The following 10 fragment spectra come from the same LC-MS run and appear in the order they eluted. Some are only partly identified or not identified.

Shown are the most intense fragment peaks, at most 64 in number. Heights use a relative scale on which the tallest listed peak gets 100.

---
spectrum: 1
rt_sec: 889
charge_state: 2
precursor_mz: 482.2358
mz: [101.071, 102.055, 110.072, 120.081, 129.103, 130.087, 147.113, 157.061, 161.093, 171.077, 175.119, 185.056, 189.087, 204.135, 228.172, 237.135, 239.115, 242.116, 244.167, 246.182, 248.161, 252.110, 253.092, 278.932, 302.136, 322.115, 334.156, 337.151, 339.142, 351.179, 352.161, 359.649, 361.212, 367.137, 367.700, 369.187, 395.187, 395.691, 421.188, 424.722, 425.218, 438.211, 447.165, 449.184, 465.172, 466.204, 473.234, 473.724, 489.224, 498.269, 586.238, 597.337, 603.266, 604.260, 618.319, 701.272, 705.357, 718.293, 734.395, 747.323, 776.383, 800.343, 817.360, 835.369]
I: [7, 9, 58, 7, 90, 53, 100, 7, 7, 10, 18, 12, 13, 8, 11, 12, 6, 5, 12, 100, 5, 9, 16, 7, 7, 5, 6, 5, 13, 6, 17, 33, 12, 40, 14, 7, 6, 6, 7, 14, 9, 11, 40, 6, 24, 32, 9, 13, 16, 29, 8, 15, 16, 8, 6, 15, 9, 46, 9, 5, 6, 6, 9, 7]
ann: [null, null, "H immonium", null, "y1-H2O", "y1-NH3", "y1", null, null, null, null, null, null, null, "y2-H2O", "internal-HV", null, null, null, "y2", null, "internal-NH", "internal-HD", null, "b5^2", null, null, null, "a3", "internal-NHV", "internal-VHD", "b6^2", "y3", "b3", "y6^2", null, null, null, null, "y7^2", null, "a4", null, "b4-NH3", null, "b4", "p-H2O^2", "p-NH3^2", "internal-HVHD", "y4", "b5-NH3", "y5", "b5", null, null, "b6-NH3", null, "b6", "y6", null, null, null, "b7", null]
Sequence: N[Deamidated]NHVHDVK 50%; or NN[Deamidated]HVHDVK 45%
Protein match: Arylphorin (733005, Q1HPP4); Location: 492-499; Observed mass: 962.457 Da

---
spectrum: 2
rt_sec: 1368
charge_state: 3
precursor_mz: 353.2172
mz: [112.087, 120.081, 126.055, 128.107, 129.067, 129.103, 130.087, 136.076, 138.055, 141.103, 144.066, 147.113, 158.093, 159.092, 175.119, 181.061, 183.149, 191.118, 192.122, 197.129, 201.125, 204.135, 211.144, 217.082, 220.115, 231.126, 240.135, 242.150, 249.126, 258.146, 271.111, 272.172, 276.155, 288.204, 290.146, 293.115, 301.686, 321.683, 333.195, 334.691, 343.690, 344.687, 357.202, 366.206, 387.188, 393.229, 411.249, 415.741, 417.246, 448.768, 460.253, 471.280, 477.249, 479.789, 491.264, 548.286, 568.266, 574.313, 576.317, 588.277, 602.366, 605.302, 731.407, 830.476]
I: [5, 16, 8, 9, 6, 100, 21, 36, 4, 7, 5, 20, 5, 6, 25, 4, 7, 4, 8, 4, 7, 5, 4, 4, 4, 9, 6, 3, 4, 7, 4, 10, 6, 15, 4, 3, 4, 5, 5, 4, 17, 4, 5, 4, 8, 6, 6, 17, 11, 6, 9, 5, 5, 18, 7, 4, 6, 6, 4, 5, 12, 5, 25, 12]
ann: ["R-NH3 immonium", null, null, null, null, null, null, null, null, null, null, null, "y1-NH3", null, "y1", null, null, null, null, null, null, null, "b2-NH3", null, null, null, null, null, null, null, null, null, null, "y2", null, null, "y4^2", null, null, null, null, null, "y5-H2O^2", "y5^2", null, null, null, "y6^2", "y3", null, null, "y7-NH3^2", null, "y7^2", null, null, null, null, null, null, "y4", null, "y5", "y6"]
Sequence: VKVEK[Carbamidomethyl]ELR 75%; or VKVRGELEK 5%
Observed mass: 1056.630 Da

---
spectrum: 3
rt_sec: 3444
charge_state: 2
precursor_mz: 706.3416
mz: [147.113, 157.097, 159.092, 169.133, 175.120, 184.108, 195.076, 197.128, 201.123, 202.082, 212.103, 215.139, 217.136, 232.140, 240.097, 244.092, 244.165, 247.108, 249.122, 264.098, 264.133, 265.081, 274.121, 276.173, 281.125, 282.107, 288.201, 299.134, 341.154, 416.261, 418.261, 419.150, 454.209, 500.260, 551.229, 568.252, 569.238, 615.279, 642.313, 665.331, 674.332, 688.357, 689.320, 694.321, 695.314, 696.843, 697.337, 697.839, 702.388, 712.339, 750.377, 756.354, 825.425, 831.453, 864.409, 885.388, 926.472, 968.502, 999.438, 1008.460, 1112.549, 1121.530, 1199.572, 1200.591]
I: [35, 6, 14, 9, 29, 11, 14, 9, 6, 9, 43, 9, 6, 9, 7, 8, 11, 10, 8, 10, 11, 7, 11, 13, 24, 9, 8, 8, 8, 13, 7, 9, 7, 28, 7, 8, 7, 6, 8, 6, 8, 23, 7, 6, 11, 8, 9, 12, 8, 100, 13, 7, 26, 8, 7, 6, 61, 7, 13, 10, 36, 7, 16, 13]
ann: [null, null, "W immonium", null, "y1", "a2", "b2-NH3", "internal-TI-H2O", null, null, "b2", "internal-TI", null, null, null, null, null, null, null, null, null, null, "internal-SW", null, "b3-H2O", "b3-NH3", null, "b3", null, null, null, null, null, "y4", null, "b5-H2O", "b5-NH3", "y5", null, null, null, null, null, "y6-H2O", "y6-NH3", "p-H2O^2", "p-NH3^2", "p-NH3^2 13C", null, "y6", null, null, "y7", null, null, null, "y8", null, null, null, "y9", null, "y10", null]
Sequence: NPSWTIPDTHSR selected as M+1 99%
Formula: C61H91N19O20; Calculated mass: 1409.6688 Da; Cleavages seen: 8 of 11; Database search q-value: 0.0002; Protein match: Vacuolar ATP synthase subunit S1 (101741915, A0A8R2M6D9); Location: 185-196; Observed mass: 1410.669 Da (M+1 peak)

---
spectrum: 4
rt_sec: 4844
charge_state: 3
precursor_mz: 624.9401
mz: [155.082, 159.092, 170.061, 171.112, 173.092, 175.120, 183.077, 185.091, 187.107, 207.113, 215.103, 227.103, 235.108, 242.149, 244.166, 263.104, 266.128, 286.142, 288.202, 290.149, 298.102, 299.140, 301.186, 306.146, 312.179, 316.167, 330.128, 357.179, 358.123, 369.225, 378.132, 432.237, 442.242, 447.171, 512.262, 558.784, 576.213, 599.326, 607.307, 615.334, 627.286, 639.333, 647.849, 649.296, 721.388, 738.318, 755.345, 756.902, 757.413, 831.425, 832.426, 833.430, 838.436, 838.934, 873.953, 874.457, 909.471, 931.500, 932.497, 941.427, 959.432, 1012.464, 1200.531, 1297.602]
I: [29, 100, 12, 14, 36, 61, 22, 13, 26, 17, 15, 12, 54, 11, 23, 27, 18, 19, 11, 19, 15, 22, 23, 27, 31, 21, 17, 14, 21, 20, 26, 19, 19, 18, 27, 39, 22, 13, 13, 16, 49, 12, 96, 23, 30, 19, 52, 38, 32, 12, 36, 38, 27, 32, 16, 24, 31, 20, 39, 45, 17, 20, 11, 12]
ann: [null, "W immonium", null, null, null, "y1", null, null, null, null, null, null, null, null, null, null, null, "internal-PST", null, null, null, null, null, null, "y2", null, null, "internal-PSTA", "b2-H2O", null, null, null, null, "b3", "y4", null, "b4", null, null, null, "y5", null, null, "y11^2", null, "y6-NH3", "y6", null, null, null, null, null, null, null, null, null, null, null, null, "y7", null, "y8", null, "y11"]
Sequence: [Acetyl]-M[Oxidation]WAEPSTAWQDAEHR 70%; or [Acetyl]-MW[Oxidation]AEPSTAWQDAEHR 15%
Observed mass: 1871.798 Da

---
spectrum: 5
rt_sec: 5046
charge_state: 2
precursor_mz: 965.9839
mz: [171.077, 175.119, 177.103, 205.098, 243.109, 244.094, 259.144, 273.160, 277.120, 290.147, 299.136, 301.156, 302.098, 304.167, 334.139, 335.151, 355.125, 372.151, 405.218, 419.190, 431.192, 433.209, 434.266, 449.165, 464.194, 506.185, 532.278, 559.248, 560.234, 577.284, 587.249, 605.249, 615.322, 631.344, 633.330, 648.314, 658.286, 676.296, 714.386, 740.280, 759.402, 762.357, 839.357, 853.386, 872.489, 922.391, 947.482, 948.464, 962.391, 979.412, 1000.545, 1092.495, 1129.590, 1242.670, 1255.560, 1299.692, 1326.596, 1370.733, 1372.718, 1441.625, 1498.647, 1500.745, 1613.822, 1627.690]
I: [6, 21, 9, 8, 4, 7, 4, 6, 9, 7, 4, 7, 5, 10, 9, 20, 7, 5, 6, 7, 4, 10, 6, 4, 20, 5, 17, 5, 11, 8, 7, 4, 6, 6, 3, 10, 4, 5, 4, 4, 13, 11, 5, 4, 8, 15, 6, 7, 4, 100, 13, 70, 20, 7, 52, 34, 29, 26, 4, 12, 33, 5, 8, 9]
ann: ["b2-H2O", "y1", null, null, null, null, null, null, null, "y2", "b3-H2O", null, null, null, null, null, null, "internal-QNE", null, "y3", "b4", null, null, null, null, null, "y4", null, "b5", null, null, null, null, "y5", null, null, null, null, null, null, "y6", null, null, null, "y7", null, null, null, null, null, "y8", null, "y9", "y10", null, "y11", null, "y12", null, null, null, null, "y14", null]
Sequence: STQNEAGLEQIQVLEDR selected as M+1 99%
Formula: C79H132N24O32; Calculated mass: 1928.9439 Da; Cleavages seen: 14 of 16; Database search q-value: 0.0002; Protein match: KETTIN (Bmkettin, Q8T103); Location: 1546-1562; Observed mass: 1929.953 Da (M+1 peak)

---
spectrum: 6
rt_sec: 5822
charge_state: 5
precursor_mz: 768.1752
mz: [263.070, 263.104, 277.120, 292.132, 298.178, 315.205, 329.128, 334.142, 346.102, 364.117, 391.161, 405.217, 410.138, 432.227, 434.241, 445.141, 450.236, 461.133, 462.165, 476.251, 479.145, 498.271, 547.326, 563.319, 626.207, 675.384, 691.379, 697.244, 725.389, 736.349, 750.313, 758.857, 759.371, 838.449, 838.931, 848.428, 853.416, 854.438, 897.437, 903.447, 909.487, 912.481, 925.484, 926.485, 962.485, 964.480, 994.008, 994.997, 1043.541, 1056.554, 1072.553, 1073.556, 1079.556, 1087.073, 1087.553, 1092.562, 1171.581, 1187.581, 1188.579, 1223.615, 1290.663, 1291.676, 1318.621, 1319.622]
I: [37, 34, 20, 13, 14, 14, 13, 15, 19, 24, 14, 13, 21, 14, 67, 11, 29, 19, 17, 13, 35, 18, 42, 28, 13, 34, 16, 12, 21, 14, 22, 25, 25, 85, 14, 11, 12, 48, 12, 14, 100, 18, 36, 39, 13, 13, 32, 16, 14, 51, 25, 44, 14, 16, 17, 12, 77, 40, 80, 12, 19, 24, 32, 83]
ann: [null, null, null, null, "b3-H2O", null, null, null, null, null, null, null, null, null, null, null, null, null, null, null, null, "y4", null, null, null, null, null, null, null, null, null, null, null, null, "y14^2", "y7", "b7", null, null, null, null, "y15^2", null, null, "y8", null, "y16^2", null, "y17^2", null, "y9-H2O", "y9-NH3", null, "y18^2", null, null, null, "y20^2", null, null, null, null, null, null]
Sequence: LTTFFENFEFDASNSVYFSKEEIKNNHVHDVK selected as M+1 85%
Formula: C175H251N43O55; Calculated mass: 3834.8166 Da; Cleavages seen: 10 of 31; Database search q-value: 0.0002; Protein match: Arylphorin (733005, Q1HPP4); Location: 468-499; Observed mass: 3835.840 Da (M+1 peak)

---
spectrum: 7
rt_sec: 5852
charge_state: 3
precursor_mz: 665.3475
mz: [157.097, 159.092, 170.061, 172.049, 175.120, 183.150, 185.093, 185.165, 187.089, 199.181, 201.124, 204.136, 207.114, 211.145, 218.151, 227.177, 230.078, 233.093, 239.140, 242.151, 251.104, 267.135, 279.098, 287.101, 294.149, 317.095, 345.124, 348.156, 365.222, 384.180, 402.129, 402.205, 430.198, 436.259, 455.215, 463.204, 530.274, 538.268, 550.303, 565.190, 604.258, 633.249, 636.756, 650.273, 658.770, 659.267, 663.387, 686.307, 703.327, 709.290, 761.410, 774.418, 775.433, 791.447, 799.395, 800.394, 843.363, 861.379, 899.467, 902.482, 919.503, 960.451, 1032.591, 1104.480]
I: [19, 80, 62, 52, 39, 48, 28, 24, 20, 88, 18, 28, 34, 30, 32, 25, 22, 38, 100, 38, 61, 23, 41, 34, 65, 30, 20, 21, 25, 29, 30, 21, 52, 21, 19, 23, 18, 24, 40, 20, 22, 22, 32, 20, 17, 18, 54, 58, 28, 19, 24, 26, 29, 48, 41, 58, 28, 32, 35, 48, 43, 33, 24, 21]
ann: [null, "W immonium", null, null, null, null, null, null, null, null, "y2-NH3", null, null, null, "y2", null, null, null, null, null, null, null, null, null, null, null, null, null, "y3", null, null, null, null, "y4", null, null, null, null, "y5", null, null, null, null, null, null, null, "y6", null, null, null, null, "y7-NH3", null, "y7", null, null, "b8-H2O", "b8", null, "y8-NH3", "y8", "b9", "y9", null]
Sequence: AWKDGSESVLQQLNAFAK selected as M+2 98%
Formula: C89H138N24O28; Calculated mass: 1991.0112 Da; Cleavages seen: 9 of 17; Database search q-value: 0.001; Observed mass: 1993.021 Da (M+2 peak)

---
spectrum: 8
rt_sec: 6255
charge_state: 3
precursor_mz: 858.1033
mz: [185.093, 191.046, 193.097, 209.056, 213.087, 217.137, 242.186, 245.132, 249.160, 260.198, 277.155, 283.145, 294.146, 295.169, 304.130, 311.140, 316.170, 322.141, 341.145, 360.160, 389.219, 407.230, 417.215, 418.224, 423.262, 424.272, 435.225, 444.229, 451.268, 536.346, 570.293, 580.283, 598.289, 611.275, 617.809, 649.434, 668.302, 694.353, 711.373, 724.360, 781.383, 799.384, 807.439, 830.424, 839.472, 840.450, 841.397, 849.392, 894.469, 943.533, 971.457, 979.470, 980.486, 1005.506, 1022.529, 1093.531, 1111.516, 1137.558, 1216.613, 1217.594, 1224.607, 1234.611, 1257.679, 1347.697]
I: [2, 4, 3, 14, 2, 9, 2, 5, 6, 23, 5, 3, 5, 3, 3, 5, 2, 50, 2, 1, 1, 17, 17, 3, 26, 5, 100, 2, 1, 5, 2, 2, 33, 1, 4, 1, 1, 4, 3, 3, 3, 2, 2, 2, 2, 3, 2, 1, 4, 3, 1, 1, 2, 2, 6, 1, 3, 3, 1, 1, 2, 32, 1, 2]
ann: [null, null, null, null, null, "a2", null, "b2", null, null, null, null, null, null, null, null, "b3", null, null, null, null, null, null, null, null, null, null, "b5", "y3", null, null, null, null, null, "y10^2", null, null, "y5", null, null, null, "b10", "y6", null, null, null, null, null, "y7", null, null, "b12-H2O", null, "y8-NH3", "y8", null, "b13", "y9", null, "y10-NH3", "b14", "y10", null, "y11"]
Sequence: MIAGAGPGSGPTNLLPDQSINEYIR selected as M+1 99%
Formula: C111H179N31O37S; Calculated mass: 2570.2799 Da; Cleavages seen: 13 of 24; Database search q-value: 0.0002; Observed mass: 2571.288 Da (M+1 peak)

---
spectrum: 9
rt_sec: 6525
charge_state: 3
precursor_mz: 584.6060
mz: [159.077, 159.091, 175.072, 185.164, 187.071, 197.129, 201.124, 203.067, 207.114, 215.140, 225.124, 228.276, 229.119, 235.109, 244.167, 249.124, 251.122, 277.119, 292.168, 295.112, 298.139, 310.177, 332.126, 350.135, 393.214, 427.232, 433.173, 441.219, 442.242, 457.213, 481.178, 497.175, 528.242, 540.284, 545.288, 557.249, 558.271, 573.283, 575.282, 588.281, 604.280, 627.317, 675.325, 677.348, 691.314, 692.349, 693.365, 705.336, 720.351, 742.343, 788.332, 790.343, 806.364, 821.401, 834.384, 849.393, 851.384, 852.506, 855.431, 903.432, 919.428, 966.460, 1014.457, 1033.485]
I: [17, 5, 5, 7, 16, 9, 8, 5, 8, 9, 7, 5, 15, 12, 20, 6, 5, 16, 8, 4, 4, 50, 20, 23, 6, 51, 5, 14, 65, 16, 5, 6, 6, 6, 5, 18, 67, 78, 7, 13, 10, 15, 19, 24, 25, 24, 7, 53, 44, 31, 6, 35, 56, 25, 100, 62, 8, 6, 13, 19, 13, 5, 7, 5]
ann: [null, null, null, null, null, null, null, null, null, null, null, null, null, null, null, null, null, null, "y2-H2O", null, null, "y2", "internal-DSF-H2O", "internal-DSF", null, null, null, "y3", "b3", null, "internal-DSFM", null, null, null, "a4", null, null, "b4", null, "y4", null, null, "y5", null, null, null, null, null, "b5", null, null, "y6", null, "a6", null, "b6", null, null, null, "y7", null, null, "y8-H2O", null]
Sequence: [Carbamidomethyl]-RLDMFELDSFMYK 35%
Observed mass: 1750.796 Da

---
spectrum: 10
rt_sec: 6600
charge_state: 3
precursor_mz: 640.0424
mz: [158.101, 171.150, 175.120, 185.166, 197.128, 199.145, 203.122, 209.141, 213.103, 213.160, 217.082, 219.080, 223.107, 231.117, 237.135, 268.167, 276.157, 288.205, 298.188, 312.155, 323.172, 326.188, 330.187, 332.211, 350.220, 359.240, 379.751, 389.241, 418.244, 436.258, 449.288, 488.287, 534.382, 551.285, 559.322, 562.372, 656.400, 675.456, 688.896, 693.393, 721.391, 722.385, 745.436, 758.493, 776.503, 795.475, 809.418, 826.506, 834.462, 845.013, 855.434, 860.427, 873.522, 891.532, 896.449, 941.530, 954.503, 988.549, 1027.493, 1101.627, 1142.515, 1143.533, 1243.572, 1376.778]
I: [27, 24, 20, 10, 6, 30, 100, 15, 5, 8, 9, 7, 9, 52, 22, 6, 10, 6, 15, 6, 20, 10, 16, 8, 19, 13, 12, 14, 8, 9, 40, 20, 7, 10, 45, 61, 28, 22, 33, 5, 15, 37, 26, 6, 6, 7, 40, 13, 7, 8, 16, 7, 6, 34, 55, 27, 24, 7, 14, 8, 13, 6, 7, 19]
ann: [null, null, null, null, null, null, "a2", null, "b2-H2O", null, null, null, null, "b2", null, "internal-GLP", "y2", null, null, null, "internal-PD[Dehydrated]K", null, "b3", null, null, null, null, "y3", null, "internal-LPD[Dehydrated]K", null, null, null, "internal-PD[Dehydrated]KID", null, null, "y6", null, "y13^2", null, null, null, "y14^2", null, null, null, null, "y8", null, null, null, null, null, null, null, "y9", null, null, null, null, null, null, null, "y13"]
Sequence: MVVVLPD[Dehydrated]KIDGLPAVLEK 85%
Formula: C89H152N20O24S; Calculated mass: 1917.1009 Da; Cleavages seen: 9 of 17; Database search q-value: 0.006; Observed mass: 1917.105 Da

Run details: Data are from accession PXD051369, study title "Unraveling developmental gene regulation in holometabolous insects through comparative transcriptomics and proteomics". The sample is from Bombyx mori. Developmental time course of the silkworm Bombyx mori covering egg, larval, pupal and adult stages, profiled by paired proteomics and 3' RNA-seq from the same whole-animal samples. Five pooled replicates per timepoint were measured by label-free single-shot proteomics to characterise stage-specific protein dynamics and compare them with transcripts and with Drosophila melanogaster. The sample: material: whole animal; time: pupa, day 3 post-pupation; stage: pupa. The proteins underwent trypsin digestion. Fragmentation: HCD; instrument: Orbitrap Exploris 480.